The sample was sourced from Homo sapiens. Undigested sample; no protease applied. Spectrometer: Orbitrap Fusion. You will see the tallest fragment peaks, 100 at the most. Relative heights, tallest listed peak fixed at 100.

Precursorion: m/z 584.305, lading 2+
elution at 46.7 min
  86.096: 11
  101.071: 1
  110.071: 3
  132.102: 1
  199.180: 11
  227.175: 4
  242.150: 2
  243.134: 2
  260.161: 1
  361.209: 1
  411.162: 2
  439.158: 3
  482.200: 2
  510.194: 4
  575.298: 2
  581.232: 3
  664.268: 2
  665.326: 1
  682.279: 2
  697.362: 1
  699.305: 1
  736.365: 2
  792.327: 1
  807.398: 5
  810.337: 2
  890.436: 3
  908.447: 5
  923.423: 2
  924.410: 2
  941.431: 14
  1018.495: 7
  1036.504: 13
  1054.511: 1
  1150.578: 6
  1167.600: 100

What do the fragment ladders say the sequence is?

The precursor at m/z 584.305, charge 2+, has a neutral mass of 1166.595 Da.

With water plus a proton (19.018) as the starting point, the y ladder from the C-terminus reads:
y1 132.102: +113.084 = L/I
y2 260.161: +128.059 = Q
y3 361.209: +101.048 = T
y(n) 697.362: +336.153 = residues not identified by this step
y(n) 941.431: +244.069 = a gap that fits D + E, or M(+15.99) + P (order open)
y(n) 1054.511: +113.080 = L/I
Gap between the last y ion and the whole peptide (MH+): 113.09 = L/I

Here is the b series, read from the N-terminus and starting from a proton (1.007):
b2 227.175: +226.168 = a mass that would fit L/I + L/I
b(n) 665.326: +438.151 = residues not identified by this step
b(n) 736.365: +71.039 = A
b(n) 807.398: +71.033 = A
b(n) 908.447: +101.049 = T
b(n) 1036.504: +128.057 = Q
What remains between the final b ion and the whole peptide (MH+, less water)? 113.09 = L/I

Across the two ladders, b 665.326 to the complement of y 697.362: 194.08 = a gap that fits G + H (order open)

Result: LL(244.069 Da)(194.08 Da)AATQL, incomplete where a mass is shown. L = Leu or Ile.

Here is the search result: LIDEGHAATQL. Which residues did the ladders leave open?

DE weighs 244.070, for the gap of 244.069.
GH weighs 194.080, for the gap of 194.08.
Whole peptide: calculated 1166.593 Da, measured 1166.595.

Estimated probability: 0.99
Identified fragments: 86.10 = immonium L/I, 101.07 = immonium Q, 110.07 = immonium H, 132.10 = y1, 199.18 = a2, 227.18 = b2, 242.15 = y2-H2O, 243.13 = y2-NH3, 260.16 = y2, 361.21 = y3, 439.16 = int(DEGH), 575.30 = precursor-H2O++, 665.33 = b6, 697.36 = y7, 736.37 = b7, 807.40 = b8, 890.44 = b9-H2O, 908.45 = b9, 923.42 = y9-H2O, 924.41 = y9-NH3, 941.43 = y9, 1018.50 = b10-H2O, 1036.50 = b10, 1054.51 = y10, 1167.60 = precursor